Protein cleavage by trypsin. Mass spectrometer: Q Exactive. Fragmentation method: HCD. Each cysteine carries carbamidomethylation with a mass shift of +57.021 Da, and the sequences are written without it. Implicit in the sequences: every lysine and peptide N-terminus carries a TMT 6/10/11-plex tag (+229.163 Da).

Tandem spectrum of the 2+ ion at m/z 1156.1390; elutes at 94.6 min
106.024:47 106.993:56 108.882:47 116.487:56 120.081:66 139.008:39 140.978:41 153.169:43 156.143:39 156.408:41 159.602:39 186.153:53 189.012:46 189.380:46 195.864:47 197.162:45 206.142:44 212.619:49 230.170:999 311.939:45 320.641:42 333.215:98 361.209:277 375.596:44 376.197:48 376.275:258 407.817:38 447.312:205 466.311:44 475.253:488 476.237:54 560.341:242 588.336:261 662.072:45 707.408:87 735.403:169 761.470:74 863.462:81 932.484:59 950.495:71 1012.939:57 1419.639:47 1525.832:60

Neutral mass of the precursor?
By the relation M = (m/z − 1.00728) × 2, M is 2310.263 Da.

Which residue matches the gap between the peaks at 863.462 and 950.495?
Subtraction gives 87.033, which matches the residue mass of serine (S) (87.032).

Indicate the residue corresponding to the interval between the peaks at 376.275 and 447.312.
The gap amounts to 71.037; the matching residue is alanine (A) at residue mass 71.037.

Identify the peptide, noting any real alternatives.
MNLFQSITSALDNSLAK - very strong

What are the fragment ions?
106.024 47 ?
106.993 56 ?
108.882 47 ?
116.487 56 ?
120.081 66 immonium F
139.008 39 ?
140.978 41 ?
153.169 43 ?
156.143 39 ?
156.408 41 ?
159.602 39 ?
186.153 53 ?
189.012 46 ?
189.380 46 ?
195.864 47 ?
197.162 45 ?
206.142 44 ?
212.619 49 ?
230.170 999 cleaved tag
311.939 45 ?
320.641 42 ?
333.215 98 a_1
361.209 277 b_1
375.596 44 ?
376.197 48 ?
376.275 258 y_1
407.817 38 ?
447.312 205 y_2
466.311 44 ?
475.253 488 b_2
476.237 54 ?
560.341 242 a_3
588.336 261 b_3
662.072 45 ?
707.408 87 a_4
735.403 169 b_4
761.470 74 y_5
863.462 81 b_5
932.484 59 b_6-H2O
950.495 71 b_6
1012.939 57 ?
1419.639 47 ?
1525.832 60 ?